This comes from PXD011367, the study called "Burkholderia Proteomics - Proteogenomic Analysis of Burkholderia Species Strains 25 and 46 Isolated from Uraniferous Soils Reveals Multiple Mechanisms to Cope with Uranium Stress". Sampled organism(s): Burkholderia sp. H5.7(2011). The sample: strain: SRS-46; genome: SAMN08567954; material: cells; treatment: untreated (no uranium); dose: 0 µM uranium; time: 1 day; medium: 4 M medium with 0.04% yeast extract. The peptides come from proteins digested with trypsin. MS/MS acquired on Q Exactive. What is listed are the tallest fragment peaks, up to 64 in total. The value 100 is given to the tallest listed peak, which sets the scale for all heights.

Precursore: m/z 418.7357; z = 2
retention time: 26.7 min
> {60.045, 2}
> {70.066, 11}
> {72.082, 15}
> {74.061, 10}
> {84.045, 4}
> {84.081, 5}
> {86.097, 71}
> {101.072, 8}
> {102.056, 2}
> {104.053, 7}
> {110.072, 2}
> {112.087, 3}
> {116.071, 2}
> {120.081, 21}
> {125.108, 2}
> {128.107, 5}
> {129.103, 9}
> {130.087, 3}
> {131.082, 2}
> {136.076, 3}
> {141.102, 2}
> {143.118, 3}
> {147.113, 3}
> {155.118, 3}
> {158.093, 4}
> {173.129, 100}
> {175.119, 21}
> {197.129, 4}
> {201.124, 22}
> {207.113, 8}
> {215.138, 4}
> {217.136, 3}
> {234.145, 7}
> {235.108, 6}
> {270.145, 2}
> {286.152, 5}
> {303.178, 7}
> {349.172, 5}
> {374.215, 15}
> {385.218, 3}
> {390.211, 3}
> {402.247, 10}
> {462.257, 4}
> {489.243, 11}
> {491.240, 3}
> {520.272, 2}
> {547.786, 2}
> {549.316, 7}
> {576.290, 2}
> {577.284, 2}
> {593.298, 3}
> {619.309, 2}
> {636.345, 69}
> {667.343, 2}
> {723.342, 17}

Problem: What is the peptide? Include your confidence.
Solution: TVSFVGAR 99%

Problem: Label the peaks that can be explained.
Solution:
ion	m/z
immonium S	60.045
immonium V	72.082
a1	74.061
immonium R-NH3	112.087
immonium F	120.081
y1-NH3	158.093
a2	173.129
y1	175.119
b2	201.124
SF-CO internal	207.113
SF internal	235.108
b3-H2O	270.145
y3-NH3	286.152
y3	303.178
y4-NH3	385.218
y4	402.247
y5	549.316
y6	636.345

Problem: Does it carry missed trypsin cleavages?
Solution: No missed sites.

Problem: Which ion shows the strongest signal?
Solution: m/z: 173.129 | Ion: a2 | Description: the first 2 residues (TV), charge 1+, minus CO

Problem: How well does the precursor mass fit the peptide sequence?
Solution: Calculated m/z: 418.7349; error: +2.0 ppm.